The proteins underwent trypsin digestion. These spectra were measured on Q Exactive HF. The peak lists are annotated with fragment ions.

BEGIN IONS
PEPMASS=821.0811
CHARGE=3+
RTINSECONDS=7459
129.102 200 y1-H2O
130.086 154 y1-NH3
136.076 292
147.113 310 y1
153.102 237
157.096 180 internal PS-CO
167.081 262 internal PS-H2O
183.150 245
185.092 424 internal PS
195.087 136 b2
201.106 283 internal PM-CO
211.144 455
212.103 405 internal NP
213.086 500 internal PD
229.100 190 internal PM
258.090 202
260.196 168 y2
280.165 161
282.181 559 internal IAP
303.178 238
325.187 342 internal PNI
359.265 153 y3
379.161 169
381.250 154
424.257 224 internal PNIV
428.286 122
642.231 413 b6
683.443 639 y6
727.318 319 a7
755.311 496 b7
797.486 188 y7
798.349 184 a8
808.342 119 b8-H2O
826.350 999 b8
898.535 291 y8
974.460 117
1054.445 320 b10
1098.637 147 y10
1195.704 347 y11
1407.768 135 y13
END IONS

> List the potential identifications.
HGTEC(cam)GIAPMPDPSLTNPNIVIK
Posterior probability: 99%

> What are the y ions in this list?
y1, y2, y3, y6, y7, y8, y10, y11 and y13.

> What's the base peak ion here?
m/z 826.350 represents b8, namely the first 8 residues (HGTECGIA), charge 1+.

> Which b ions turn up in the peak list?
b2, b6, b7, b8 and b10.

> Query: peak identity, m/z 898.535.
You are looking at y8 at m/z 898.535, which corresponds to the last 8 residues (TNPNIVIK), charge 1+.